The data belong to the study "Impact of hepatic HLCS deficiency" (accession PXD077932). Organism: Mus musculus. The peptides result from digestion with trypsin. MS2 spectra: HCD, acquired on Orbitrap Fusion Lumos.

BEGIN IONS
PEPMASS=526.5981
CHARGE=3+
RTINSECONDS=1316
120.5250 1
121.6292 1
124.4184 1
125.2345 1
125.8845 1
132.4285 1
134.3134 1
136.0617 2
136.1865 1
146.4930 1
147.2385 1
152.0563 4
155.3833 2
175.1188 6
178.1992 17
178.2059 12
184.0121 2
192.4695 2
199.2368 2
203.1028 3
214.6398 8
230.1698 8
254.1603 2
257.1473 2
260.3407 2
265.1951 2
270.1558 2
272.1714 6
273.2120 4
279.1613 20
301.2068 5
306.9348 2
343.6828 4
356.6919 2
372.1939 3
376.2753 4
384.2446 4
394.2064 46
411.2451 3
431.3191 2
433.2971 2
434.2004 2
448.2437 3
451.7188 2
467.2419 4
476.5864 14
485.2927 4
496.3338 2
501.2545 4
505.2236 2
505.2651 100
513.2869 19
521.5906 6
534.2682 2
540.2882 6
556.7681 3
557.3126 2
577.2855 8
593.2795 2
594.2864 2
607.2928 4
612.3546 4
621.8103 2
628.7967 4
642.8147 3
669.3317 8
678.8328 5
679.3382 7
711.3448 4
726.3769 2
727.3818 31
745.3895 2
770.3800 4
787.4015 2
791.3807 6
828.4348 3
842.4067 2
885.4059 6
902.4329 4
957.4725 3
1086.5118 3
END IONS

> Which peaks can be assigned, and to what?
ion	m/z
y1 +R	175.1188
y2 +P	272.1714
y3 2+ +R	214.6398
y4 +E	557.3126
y4 2+	279.1613
y5 2+ +E	343.6828
y6 +T	787.4015
y6 2+	394.2064
y7 +D	902.4329
y7 2+	451.7188
y8 2+ +V	501.2545
b1 +[+229.1629]-A	301.2068
b2 +M[+15.9949]	448.2437
b3 +E	577.2855
b5 +VD	791.3807
y2-H2O	254.1603
y3-NH3	411.2451
y4-NH3	540.2882
y4-H2O 2+	270.1558
y5-NH3	669.3317
y6-NH3	770.3800
y7-NH3	885.4059
y9-H2O 2+	556.7681
b2-CH4SO	384.2446
b3-CH4SO	513.2869
b4-CH4SO	612.3546
b5-CH4SO	727.3818
b6-CH4SO	828.4348
b7-CH4SO	957.4725
b8-CH4SO	1086.5118
a1	273.2120
precursor-CH4SO 3+	505.2651
whole tag	230.1698

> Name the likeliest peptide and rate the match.
[+229.1629]-AM[+15.9949]EVDTEERPR, firm, 99%